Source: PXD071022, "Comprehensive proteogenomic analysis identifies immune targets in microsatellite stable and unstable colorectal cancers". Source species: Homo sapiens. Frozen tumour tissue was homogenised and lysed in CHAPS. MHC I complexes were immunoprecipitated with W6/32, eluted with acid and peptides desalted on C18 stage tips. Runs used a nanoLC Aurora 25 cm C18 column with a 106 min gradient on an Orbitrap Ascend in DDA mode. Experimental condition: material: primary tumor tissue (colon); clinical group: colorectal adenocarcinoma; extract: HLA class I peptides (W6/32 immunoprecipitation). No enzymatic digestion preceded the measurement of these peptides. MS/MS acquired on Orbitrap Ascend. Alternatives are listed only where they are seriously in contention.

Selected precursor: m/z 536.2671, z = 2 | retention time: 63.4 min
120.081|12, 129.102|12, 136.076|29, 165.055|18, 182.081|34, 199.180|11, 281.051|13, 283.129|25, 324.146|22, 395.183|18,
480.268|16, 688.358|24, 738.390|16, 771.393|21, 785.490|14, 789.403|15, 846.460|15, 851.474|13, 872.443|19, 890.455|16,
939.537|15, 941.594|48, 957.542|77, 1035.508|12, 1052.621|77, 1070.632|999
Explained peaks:
mz,ion
182.081,y1
283.129,y2
324.146,b2
395.183,b3
688.358,b6
789.403,b7
890.455,b8
771.393,b7-18
872.443,b8-18
136.076,imm(Y)
Interpretation: WHAPPVTTY (prob. 0.90)
Modified residues: none
Elemental formula: C52H70N12O13
Mass error: +1.0 ppm
Share of listed intensity explained: 14%
Cleavages seen: 5 of 8
From protein: AT-rich interactive domain-containing protein 5A (ARID5A, Q03989)
Location: 574-582